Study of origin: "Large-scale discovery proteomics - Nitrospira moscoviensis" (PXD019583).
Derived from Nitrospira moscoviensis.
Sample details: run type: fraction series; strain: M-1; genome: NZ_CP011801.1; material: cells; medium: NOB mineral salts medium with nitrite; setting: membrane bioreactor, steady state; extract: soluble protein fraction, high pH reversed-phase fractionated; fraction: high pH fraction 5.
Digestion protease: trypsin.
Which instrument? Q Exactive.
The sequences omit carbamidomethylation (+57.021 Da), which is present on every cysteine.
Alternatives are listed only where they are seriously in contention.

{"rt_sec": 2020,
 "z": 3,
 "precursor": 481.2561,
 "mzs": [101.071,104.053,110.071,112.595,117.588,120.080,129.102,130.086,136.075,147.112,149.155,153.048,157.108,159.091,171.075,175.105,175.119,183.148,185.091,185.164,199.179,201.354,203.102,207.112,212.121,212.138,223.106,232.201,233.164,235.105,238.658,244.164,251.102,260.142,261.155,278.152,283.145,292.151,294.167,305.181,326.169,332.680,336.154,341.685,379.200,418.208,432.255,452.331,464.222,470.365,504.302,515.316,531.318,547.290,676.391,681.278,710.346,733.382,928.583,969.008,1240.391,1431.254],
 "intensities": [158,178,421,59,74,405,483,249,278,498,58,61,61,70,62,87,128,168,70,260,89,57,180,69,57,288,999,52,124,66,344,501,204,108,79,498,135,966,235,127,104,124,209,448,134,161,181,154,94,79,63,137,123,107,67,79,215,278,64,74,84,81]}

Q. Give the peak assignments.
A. y1 +K = 147.11, y3 +TG = 305.18, y5 +PL = 515.32, b2 +RH = 294.17, b4 +PI = 504.30, b5++ +M[+15.9949] = 326.17, b7++ +FE = 464.22, y1-H2O = 129.10, y1-NH3 = 130.09, imm. M = 104.05, imm. H = 110.07, imm. F = 120.08

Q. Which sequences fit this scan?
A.
* RHPIM[+15.9949]FEPLTGK | 99%

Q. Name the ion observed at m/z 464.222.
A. m/z 464.222, ion b7++, the first 7 residues (RHPIMFE), charge 2+.

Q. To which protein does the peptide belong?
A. Plastocyanin-like domain-containing protein (NITMOv2_3660, A0A0K2GHG0), residues 661 to 672.